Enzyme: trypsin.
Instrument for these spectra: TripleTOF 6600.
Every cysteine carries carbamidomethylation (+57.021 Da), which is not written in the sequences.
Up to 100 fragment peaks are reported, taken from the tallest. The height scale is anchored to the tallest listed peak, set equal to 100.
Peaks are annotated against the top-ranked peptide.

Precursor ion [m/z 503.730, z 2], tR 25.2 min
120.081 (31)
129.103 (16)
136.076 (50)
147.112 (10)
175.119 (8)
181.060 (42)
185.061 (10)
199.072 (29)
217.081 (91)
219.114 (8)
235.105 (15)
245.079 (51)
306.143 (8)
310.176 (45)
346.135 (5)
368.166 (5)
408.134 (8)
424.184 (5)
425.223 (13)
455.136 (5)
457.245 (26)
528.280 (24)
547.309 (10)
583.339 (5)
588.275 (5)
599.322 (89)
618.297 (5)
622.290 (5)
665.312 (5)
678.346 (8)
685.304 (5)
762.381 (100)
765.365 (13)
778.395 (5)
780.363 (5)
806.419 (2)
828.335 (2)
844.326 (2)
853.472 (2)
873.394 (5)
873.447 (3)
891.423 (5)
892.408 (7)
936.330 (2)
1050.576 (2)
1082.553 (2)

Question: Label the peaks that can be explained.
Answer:
y1: 147.112
y2: 310.176
y3: 457.245
y4: 528.280
y5: 599.322
y6: 762.381
y7: 891.423
b2: 245.079
y1-H2O: 129.103
a2: 217.081
int. AF: 219.114
int. YA: 235.105
int. YAA: 306.143
Imm-F: 120.081
Imm-Y: 136.076

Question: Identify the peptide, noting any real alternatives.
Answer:
* DEYAAFYK (0.99)

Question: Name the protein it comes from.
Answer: Heat shock cognate protein 80 (LOC101491735, A0A1S2XPL0), residues 278 to 285.

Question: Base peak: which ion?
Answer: Ion: y6. m/z: 762.381. Corresponds to the last 6 residues (YAAFYK), charge 1+.

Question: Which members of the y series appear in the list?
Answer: y1, y2, y3, y4, y5, y6 and y7.